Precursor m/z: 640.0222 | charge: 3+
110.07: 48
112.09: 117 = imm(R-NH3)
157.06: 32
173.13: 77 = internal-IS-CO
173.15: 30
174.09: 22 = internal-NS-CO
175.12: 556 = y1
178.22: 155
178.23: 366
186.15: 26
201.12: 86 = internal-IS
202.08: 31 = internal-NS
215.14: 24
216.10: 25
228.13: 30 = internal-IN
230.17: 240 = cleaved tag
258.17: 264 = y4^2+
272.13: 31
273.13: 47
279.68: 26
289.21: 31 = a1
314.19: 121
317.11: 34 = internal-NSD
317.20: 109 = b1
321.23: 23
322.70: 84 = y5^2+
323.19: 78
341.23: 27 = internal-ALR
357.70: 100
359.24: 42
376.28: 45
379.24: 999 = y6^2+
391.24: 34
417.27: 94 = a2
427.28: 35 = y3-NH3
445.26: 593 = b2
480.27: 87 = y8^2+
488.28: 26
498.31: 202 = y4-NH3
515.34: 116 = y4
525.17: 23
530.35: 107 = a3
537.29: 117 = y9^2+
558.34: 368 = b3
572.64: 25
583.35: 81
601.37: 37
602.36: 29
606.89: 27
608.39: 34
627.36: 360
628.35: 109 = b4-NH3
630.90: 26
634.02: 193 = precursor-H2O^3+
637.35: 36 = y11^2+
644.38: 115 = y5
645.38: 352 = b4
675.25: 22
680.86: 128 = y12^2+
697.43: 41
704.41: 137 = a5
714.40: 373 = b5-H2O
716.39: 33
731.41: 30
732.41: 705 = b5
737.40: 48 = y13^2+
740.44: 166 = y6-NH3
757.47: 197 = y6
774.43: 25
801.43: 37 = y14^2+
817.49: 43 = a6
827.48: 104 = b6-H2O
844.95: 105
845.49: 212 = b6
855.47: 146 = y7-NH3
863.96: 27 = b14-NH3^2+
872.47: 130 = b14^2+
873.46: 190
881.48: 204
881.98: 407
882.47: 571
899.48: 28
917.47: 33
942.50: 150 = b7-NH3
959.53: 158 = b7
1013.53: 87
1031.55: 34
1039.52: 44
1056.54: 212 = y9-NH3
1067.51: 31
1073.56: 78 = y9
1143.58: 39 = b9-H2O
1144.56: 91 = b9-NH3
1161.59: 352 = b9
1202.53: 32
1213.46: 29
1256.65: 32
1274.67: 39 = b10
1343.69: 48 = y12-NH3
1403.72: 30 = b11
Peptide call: [TMT6plex]-SQISSINSDIEALRR
Confidence in the match: very high
PTMs: a TMT 6/10/11-plex tag on the N-terminus; Theoretical neutral mass: 1917.0482 Da; Mass error: -1.8 ppm; From protein: Myosin phosphatase Rho-interacting protein (Mprip, Q9ERE6); Residues: 797-811; Organism: Rattus norvegicus; Observed mass: 1917.045 Da

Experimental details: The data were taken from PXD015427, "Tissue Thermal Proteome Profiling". The biological material was derived from Rattus norvegicus. Thermal proteome profiling is applied to tissues from animals dosed with the histone deacetylase inhibitor panobinostat, and to whole blood, to map proteome-wide thermal stability and organ-specific target and off-target engagement. Samples heated across a temperature range are multiplexed with TMT10 labels, so each run holds several temperature points. Enzyme: trypsin. The instrument was Q Exactive, and the fragmentation method was HCD.